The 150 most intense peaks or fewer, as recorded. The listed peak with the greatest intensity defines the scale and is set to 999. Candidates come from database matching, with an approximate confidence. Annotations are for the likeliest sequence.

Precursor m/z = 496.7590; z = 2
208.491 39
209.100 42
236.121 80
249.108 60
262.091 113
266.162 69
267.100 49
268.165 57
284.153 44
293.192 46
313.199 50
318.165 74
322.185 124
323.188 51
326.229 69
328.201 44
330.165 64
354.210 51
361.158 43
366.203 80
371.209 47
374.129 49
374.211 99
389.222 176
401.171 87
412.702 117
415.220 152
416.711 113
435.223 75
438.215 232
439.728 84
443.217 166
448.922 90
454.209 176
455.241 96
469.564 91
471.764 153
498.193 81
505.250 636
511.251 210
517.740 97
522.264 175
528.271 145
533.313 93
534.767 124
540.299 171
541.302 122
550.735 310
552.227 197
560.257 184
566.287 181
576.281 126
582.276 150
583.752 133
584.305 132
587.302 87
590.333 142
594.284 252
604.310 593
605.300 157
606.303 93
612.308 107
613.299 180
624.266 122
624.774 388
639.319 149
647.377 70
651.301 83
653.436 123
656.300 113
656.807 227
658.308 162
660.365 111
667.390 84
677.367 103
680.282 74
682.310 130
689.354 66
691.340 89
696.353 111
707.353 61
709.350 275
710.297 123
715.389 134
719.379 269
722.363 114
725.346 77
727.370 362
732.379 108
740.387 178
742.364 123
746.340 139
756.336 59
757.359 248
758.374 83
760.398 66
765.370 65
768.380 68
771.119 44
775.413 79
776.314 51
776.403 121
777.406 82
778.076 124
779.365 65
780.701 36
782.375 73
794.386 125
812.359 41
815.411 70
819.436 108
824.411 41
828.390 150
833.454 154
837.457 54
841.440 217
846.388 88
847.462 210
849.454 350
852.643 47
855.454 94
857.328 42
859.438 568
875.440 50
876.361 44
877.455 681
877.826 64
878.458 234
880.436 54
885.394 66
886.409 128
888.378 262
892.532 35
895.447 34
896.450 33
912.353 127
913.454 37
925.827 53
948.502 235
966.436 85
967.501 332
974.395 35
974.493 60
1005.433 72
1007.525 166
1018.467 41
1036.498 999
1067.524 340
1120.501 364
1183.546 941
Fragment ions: 727.370 y8 | 855.454 y9 | 266.162 b2 | 533.313 b5 | 590.333 b6 | 719.379 b7 | 776.403 b8 | 877.455 b9 | 612.308 y7-H2O | 709.350 y8-H2O | 837.457 y9-H2O | 859.438 b9-H2O | 849.454 a9 | 777.406 b8 M+1 | 878.458 b9 M+1
Peptide matches:
#1 HKPGLGEGTP - 90%
Mods: none | Theoretical neutral mass: 991.5087 Da | Intensity explained: 16% | Protein match: Protein S100-A9 (S100A9, P06702) | Order not shown by the fragments: P3-L5

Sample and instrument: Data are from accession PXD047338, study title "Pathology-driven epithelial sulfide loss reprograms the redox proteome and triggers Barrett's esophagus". The sample was taken from Homo sapiens. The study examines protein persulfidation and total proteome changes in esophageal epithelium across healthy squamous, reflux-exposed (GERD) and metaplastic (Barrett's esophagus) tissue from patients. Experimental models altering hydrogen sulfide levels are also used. Conditions of this sample: material: esophageal biopsy. The enzyme used for digestion was trypsin. Instrument of acquisition: timsTOF Pro 2.